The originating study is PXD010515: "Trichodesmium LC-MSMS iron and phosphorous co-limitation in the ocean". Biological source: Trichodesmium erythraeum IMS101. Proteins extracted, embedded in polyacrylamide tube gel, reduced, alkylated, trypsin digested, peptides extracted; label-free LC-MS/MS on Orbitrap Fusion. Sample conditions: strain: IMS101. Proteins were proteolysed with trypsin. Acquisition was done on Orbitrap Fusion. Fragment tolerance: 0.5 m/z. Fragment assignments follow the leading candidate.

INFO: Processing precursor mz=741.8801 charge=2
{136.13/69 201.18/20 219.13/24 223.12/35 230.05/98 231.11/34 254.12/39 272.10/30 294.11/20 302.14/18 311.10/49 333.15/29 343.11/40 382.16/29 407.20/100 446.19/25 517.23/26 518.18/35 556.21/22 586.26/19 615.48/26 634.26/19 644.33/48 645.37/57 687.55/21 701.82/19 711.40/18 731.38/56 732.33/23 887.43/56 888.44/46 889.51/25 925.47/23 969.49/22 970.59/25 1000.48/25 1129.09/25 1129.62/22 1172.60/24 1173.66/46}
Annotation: 887.43 is y9 | 731.38 is y7 | 311.10 is b2 | 644.33 is y6 | 333.15 is y3 | 382.16 is b3 | 1000.48 is y10 | 446.19 is y4 | 1172.60 is y12 | 732.33 is y7 M+1
Proposed peptides:
1) YM[Oxidation]ATLGVSPTIGEK: secure, 99%
PTMs: oxidation on M2
Calculated monoisotopic mass: 1481.7436 Da
Precursor mass error: +1.4 ppm
Matched intensity: 26%
Cleavages seen: 8 of 13
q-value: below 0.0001
Species: Trichodesmium erythraeum